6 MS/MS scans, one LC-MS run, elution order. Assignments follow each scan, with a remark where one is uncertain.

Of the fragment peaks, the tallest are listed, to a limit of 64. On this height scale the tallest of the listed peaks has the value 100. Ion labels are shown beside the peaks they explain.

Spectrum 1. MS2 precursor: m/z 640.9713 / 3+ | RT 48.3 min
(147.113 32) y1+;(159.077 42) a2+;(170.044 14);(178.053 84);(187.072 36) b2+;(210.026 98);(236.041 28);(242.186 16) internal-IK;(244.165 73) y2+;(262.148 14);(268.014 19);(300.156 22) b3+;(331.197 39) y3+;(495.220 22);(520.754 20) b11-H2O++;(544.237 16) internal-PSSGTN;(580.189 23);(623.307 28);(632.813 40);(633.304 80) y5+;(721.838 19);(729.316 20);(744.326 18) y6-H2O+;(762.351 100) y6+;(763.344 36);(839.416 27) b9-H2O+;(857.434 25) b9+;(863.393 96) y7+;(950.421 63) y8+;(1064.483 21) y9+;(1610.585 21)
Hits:
- GEIKPSSGTNSTEC(+71.04)QSPK (confidence 75%)
Measured neutral mass: 1919.892 Da

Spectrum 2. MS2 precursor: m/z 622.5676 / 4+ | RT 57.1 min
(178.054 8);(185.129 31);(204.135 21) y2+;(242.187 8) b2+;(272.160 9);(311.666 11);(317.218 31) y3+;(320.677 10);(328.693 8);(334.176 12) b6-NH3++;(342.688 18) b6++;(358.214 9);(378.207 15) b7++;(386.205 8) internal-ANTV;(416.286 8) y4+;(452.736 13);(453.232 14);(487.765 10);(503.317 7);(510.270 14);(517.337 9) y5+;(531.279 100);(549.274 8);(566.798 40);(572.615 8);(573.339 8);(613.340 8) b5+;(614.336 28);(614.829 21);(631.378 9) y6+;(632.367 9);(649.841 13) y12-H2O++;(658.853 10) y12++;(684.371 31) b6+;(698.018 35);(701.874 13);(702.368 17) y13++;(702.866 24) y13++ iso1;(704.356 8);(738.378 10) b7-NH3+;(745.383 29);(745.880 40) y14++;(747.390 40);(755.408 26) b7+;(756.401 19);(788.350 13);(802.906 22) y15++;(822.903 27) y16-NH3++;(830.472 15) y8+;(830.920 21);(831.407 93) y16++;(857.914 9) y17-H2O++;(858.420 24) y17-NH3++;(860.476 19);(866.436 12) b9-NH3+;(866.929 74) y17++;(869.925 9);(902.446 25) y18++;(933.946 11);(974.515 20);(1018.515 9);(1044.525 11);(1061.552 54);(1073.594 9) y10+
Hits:
- LKDQQAAAGNSSQDN(+0.98)KQANTVLGK (confidence 75%)
- LKDQQAAAGN(+0.98)SSQDNKQANTVLGK (confidence 15%)
- LKDQQAAAGNSSQ(+0.98)DNKQANTVLGK (confidence 5%)
Same sequence; the site is what is uncertain.
Source protein: Deadenylation-dependent mRNA-decapping factor PAT1 (PAT1, P25644)
Species: Saccharomyces cerevisiae
Measured neutral mass: 2486.241 Da

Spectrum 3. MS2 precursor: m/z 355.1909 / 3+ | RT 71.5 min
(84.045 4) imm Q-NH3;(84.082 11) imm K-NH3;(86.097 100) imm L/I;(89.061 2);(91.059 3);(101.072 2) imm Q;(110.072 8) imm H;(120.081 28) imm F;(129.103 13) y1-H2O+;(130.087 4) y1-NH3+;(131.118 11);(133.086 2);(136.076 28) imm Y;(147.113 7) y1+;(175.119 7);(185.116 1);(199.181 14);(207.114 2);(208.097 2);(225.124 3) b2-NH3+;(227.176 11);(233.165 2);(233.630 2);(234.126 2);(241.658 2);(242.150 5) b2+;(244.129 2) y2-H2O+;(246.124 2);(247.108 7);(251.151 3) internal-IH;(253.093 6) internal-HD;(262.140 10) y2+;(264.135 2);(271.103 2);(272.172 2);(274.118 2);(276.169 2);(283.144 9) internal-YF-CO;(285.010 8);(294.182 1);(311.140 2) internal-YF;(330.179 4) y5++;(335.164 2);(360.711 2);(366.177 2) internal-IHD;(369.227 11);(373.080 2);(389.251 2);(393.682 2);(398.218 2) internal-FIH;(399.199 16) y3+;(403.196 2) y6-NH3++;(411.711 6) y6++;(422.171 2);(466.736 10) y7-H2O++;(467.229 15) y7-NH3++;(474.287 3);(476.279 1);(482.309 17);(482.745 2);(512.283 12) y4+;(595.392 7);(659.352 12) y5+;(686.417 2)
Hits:
- LQYFIHDK (confidence 99%)
Modifications: none
Formula: C51H74N12O13
Calculated monoisotopic mass: 1062.5498 Da
Source protein: 5'-3' exoribonuclease 1 (XRN1, P22147)
Species: Saccharomyces cerevisiae
Measured neutral mass: 1062.551 Da
Cleavage: one end was not made by the enzyme
Order not shown by the fragments: L1-Q2

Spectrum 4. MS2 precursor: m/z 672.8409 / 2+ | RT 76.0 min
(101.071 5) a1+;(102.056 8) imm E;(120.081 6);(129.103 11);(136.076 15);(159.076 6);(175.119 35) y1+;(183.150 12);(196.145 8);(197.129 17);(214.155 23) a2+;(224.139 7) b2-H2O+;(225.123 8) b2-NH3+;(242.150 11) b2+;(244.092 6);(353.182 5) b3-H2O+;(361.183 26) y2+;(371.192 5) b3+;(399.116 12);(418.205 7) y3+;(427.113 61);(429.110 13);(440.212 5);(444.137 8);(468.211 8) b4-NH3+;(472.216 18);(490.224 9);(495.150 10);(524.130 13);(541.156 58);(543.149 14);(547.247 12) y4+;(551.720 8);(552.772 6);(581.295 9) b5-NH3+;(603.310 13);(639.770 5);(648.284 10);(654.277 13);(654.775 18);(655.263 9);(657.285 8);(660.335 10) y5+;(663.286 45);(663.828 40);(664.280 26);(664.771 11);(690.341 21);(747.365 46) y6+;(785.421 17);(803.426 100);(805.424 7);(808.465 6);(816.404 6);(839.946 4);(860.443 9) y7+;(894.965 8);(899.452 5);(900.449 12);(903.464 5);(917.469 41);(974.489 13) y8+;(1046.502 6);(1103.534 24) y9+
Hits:
- QLENISLEGE(+57.02)R (confidence 45%)
- QLENISLE(+57.02)GER (confidence 20%)
Same sequence; the site is what is uncertain.
Measured neutral mass: 1343.667 Da

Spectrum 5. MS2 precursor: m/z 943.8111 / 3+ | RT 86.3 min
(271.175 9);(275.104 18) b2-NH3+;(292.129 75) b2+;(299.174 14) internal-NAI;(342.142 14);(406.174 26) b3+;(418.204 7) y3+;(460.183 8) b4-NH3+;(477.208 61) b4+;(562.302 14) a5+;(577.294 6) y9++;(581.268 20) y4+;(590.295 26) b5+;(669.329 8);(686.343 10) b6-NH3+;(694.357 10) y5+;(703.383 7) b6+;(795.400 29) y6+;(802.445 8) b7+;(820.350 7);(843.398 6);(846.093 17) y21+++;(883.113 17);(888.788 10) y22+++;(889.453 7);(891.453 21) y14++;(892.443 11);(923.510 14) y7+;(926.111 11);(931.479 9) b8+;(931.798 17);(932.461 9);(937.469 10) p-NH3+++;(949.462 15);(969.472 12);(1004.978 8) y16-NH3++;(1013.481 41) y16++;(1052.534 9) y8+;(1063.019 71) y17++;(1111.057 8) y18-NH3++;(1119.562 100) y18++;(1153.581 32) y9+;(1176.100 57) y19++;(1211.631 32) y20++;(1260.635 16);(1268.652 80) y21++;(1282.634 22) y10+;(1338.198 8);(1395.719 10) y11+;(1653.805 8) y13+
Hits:
- YQNAIIVEDKEELETEKTIYNER selected as M+2 (confidence 99%)
Modifications: none
Formula: C123H195N31O45
Calculated monoisotopic mass: 2826.3923 Da
Source protein: 5'-3' exoribonuclease 1 (XRN1, P22147)
Species: Saccharomyces cerevisiae
Measured neutral mass: 2828.411 Da (M+2 peak)
Order not shown by the fragments: N21-R23

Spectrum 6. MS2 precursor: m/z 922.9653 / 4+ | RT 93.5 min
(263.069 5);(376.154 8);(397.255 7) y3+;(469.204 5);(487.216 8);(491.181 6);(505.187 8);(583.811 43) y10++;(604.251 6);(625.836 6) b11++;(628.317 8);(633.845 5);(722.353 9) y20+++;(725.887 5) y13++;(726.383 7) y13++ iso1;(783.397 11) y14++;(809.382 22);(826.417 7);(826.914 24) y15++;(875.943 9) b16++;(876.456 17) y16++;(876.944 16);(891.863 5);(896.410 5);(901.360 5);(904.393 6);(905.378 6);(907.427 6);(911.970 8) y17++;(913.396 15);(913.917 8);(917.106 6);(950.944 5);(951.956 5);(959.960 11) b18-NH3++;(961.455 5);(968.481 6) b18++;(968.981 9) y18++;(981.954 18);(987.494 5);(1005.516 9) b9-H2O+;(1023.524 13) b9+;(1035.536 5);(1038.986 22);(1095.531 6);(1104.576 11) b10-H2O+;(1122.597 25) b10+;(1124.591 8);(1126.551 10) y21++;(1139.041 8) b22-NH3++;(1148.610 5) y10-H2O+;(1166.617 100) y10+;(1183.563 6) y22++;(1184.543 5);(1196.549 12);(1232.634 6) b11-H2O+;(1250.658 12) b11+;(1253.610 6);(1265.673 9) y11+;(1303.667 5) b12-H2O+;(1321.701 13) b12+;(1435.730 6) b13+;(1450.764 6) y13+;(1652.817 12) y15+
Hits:
- ELLNMLHTAVQANSNNNAVSN(+0.98)GQVPSSQELQHLK selected as M+2 (confidence 90%)
Modifications: deamidation on N21
Formula: C154H252N48O55S
Calculated monoisotopic mass: 3685.8118 Da
Source protein: m7GpppN-mRNA hydrolase (DCP2, P53550)
Species: Saccharomyces cerevisiae
Measured neutral mass: 3687.832 Da (M+2 peak)
Order not shown by the fragments: E1-A9, G22-Q23, P25-Q31, H32-K34

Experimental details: The sample originates from Saccharomyces cerevisiae. The sample: treatment: anti-FLAG pull-down (bait Xrn1-FLAG); extract: SDS-PAGE in-gel tryptic digest. Digested with trypsin. The spectra come from Q Exactive, and fragmentation was by HCD.